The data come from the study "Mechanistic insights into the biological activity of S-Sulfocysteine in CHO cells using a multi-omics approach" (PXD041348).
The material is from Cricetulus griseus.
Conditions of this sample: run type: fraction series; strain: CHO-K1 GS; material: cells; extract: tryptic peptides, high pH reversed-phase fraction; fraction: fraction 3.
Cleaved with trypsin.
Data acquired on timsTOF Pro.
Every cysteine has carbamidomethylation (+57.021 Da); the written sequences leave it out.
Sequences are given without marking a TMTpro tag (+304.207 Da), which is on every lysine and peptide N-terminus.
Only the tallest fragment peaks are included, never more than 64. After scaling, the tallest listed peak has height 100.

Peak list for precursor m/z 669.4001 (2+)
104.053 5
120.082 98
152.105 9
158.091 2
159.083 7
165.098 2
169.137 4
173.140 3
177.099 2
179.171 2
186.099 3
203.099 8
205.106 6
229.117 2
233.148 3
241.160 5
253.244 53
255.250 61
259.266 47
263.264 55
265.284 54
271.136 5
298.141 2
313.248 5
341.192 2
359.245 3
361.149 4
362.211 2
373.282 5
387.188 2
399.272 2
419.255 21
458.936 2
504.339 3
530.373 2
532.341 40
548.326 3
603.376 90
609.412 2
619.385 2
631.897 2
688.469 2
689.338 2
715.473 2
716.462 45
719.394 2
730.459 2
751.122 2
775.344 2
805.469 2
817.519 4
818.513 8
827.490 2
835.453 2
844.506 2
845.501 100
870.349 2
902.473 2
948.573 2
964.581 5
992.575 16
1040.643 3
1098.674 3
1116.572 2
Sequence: NIAIEFLTL
How sure: almost certain, 99%
Chemical formula: C57[13C]7H105N11[15N]2O17
Theoretical neutral mass: 1336.7927 Da
Precursor error: -5.3 ppm
Bond coverage: 7 of 8
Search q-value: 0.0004
Protein: Structural maintenance of chromosomes protein (Smc4, A0A8C2MZE3)
Location: 301-309
Protein's organism: Cricetulus griseus
Termini: one end was not made by the enzyme
Order not fixed by the main ion series: T8-L9
Ion assignments: 120.082: immonium F, 233.148: y2, 419.255: b1, 504.339: a2, 532.341: b2, 603.376: b3, 688.469: a4, 716.462: b4, 827.490: b5-H2O, 845.501: b5, 964.581: a6, 992.575: b6